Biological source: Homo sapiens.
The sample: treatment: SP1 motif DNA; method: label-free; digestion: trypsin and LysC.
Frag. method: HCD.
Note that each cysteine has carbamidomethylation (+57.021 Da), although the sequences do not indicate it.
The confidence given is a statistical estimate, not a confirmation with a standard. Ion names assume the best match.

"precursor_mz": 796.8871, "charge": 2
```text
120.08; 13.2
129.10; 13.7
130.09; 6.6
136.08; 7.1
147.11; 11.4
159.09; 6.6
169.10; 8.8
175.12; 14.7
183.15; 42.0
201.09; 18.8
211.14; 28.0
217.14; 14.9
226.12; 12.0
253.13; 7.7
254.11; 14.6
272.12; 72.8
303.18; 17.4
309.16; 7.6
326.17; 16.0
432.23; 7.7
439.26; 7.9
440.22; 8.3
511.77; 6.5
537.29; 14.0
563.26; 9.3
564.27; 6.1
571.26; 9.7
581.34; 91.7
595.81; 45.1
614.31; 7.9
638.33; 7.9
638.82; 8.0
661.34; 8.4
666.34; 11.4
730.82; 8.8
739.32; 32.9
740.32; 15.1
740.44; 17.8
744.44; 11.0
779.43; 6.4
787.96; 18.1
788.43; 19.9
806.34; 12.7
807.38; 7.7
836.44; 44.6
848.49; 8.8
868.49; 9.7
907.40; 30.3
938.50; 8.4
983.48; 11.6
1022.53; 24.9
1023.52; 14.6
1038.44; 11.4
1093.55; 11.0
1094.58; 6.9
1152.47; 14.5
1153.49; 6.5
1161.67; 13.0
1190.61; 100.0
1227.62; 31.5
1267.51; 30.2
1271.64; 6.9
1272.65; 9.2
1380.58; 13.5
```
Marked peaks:
1190.61,y10
272.12,b3
595.81,y10²⁺
836.44,y7
739.32,b7-H2O
1022.53,y8
201.09,b2
254.11,b3-H2O
537.29,y4
666.34,y5
1093.55,y9
571.26,b6
661.34,y11²⁺
253.13,y2
159.09,Imm-W
511.77,y8²⁺
779.43,y6
Assignment: EAAMPAWGLEQRPH
Certainty: 99%
Could also be: -
PTMs: none
Formula: C70H105N21O20S
Calculated mass: 1591.7565 Da
Mass error: +1.9 ppm
Explained intensity: 38%
Species: Homo sapiens
Neutral mass: 1591.760 Da
Stretches of unproven order: E1-A2, Q11-R12, P13-H14